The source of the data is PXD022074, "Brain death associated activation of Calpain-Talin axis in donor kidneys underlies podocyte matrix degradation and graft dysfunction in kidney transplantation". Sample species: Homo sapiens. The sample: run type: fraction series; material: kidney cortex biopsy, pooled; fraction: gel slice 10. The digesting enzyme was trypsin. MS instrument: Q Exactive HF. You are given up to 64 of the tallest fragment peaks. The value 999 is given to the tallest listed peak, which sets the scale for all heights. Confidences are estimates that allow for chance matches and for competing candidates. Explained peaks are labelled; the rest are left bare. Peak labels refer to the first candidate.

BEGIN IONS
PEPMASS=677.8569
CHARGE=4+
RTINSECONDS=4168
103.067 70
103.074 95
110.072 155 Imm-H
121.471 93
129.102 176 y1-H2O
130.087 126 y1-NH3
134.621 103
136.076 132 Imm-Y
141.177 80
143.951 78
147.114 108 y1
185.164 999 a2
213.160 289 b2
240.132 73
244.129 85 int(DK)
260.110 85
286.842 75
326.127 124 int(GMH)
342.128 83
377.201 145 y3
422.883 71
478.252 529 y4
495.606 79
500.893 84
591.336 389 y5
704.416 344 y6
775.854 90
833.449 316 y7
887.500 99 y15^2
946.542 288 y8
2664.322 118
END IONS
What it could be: {"VIGMHYFSPVDKM(ox)QLLEIITTEK": "65%", "VIGM(ox)HYFSPVDKMQLLEIITTEK": "20%"}
Protein: Trifunctional enzyme subunit alpha, mitochondrial (HADHA, P40939)
Protein positions: 494-516
Neutral mass: 2707.398 Da